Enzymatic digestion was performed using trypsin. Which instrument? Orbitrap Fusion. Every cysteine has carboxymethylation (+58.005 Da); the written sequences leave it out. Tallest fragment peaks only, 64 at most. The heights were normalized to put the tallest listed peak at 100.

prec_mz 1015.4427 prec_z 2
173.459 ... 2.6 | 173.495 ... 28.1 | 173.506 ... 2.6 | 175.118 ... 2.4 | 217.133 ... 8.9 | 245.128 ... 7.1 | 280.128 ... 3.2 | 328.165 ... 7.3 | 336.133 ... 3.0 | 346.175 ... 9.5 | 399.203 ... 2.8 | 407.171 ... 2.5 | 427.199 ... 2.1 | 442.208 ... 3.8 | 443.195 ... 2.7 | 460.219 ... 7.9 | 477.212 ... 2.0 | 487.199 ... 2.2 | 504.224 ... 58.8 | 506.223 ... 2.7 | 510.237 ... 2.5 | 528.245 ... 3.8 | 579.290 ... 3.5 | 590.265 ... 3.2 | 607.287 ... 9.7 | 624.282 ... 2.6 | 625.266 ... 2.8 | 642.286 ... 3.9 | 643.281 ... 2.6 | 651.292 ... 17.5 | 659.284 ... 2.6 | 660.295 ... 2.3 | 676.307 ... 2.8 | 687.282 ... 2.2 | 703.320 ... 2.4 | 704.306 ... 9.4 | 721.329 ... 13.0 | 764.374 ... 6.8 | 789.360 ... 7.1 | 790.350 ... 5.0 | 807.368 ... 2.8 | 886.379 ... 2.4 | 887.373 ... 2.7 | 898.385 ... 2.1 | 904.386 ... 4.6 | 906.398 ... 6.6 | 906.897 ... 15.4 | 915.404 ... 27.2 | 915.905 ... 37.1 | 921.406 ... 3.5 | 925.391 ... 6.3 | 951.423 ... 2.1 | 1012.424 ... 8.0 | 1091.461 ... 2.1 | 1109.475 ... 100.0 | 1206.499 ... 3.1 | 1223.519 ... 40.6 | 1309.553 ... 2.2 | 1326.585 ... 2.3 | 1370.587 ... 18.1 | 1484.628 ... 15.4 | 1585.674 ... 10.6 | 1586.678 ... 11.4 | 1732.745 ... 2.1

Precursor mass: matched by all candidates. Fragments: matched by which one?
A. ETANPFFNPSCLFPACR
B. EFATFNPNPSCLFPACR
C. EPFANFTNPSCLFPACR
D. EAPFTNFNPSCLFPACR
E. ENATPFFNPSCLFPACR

D, EAPFTNFNPSCLFPACR. Matched b and y ions stand at 14 for A, 12 for B, 13 for C, 18 for D and 14 for E.

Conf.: high
Identified fragments: y1 = 175.118; internal-PF-CO = 217.133; internal-PF = 245.128; b3-H2O = 280.128; internal-PFT-H2O = 328.165; y2 = 336.133; internal-PFT = 346.175; y3 = 407.171; b4-H2O = 427.199; internal-PFTN = 460.219; internal-TNFN = 477.212; y4-NH3 = 487.199; y4 = 504.224; internal-FTNF = 510.237; b5-H2O = 528.245; internal-PFTNF = 607.287; b6-H2O = 642.286; y5 = 651.292; b6 = 660.295; internal-PFTNFN = 721.329; y6 = 764.374; b7-H2O = 789.360; b7 = 807.368; b8-NH3 = 904.386; y15-H2O++ = 906.398; y15-NH3++ = 906.897; y15++ = 915.404; y15++ M+1 = 915.905; b8 = 921.406; y7 = 925.391; y8 = 1012.424; y9-H2O = 1091.461; y9 = 1109.475; y10-NH3 = 1206.499; y10 = 1223.519; y11 = 1370.587; y12 = 1484.628; y13 = 1585.674; y13 M+1 = 1586.678; y14 = 1732.745